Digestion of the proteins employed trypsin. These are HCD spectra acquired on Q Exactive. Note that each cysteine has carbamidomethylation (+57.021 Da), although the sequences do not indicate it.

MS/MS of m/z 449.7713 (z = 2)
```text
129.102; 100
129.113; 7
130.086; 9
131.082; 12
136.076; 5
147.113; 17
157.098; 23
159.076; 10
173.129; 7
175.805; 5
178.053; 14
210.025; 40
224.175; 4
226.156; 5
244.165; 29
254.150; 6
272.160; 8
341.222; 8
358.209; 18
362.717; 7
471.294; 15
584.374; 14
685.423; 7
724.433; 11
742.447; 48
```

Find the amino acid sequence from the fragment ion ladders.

Taking the precursor at m/z 449.7713 with its charge of 2+, we get a neutral mass of 897.528 Da.

From a start of water plus a proton (19.018), the y ions read from the C-terminal end:
y1 147.113: +128.095 = K
y2 244.165: +97.052 = P
y3 358.209: +114.044 = N
y4 471.294: +113.085 = L/I
y5 584.374: +113.080 = L/I
y6 685.423: +101.049 = T
y7 742.447: +57.024 = G
Spacing between the final y ion and MH+: 156.09 = tentatively R, or G + V, order unknown

The steps fix [gap 156.09]GTLLNPK, where a mass stands for residues that they leave open. L = Leu or Ile.

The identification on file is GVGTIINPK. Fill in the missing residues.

GV weighs 156.090, for the gap of 156.09.
Whole peptide: calculated 897.528 Da, measured 897.528.

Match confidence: 0.99
Peak annotations: {"y1": 147.113, "y2": 244.165, "y3": 358.209, "y4": 471.294, "y5": 584.374, "y6": 685.423, "y7": 742.447, "b2": 157.098, "y1-NH3": 130.086, "y2-H2O": 226.156, "y7-H2O": 724.433, "y7-H2O(2+)": 362.717, "a2": 129.102, "int. GT-CO": 131.082, "int. GT": 159.076, "int. GTI-H2O": 254.150, "int. GTI": 272.160}